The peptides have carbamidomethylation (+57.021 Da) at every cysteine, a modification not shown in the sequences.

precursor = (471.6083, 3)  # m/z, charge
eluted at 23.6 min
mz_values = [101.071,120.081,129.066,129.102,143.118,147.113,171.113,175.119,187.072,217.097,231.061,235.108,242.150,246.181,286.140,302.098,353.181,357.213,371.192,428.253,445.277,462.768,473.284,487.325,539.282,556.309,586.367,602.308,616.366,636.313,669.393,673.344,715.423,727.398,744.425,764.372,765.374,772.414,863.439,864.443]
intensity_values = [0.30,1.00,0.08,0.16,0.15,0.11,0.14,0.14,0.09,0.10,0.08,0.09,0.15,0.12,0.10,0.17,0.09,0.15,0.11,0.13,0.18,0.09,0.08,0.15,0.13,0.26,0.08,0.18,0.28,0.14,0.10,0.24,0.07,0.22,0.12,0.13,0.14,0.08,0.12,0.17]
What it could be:
1) KVEAQLQELQVK | 0.99
Modified residues: none
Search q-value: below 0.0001
From protein: Myosin-9 (MYH9, P35579)
Precursor neutral mass: 1411.803 Da
Order not fixed by the main ion series: K1-E3, L9-Q10
Peak labels: 147.113 = y1; 246.181 = y2; 487.325 = y4; 616.366 = y5; 744.425 = y6; 357.213 = b3; 428.253 = b4; 556.309 = b5; 669.393 = b6; 129.102 = y1-H2O; 727.398 = y6-NH3; 539.282 = b5-NH3; 353.181 = internal LQE-H2O; 371.192 = internal LQE; 101.071 = Q immonium

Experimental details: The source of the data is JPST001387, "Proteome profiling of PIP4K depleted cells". Organism(s): Homo sapiens. Experimental condition: strain: U2OS; material: cells. The proteins underwent trypsin digestion. Spectra were acquired on Q Exactive.